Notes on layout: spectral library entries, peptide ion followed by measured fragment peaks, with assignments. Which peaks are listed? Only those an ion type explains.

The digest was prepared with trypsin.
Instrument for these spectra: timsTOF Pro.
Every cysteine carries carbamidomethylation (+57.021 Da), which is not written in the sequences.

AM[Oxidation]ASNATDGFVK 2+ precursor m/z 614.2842
320.124 <32> = DGF internal, 359.136 <42> = b4-H2O, 377.155 <33> = b4, 450.270 <128> = y4, 474.162 <32> = b5-NH3, 545.210 <58> = b6-NH3, 565.292 <72> = y5, 666.341 <328> = y6, 719.360 <56> = y7-H2O, 737.380 <207> = y7
771.320 <30> = b9-CH4SO, 834.411 <77> = y8-NH3, 851.422 <528> = y8, 918.390 <67> = b10-CH4SO, 938.443 <580> = y9, 991.468 <76> = y10-H2O, 1009.491 <999> = y10, 1156.536 <171> = y11, 1227.558 <450> = precursor
How sure: almost certain

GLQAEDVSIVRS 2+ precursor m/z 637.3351
262.153 <90> = y2, 299.169 <92> = b3, 370.207 <34> = b4, 474.294 <107> = y4, 552.295 <51> = y10^2, 561.336 <406> = y5, 600.308 <51> = y11-NH3^2, 628.837 <108> = precursor-NH3^2, 660.398 <425> = y6, 758.418 <34> = y7-NH3
775.425 <558> = y7, 782.368 <41> = b8-H2O, 904.466 <497> = y8, 975.505 <999> = y9, 984.528 <62> = a10, 1012.546 <40> = b10, 1085.551 <394> = y10-H2O, 1086.538 <195> = y10-NH3, 1103.576 <190> = y10
How sure: almost certain

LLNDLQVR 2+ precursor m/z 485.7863
274.188 <112> = y2, 385.215 <174> = y3-NH3, 402.249 <62> = y3, 515.323 <371> = y4, 630.357 <286> = y5, 727.375 <159> = y6-NH3, 744.395 <999> = y6, 840.454 <19> = y7-NH3, 857.474 <253> = y7
How sure: almost certain

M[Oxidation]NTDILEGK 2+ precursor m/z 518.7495
315.167 <157> = y3-H2O, 333.178 <223> = y3, 414.162 <32> = b4-CH4SO, 428.246 <137> = y4-H2O, 446.261 <541> = y4, 460.142 <238> = b4-H2O, 510.238 <439> = precursor-NH3^2, 559.335 <448> = y5, 574.223 <153> = b5-NH3, 591.253 <160> = b5
674.371 <704> = y6, 686.331 <154> = b6-H2O, 704.321 <319> = b6, 757.415 <840> = y7-H2O, 758.403 <57> = y7-NH3, 775.422 <999> = y7, 816.341 <281> = b7-NH3, 889.460 <745> = y8
How sure: almost certain

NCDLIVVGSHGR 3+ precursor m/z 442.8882
229.119 <46> = DL internal, 247.085 <59> = a2, 275.080 <48> = b2, 297.661 <46> = y6-H2O^2, 306.664 <51> = y6^2, 342.203 <53> = DLI internal, 352.172 <49> = y3-NH3, 356.198 <71> = y7^2, 362.113 <47> = a3, 389.149 <86> = CDL internal
390.111 <397> = b3, 456.226 <136> = y4, 486.157 <69> = b4-NH3, 495.235 <154> = y5-H2O, 496.224 <79> = y5-NH3, 502.230 <92> = CDLI internal, 503.192 <319> = b4, 513.249 <904> = y5, 595.285 <122> = y6-NH3, 612.320 <999> = y6
616.275 <96> = b5, 693.370 <54> = y7-H2O, 694.370 <228> = y7-NH3, 711.385 <759> = y7, 715.336 <42> = b6, 824.465 <283> = y8
How sure: almost certain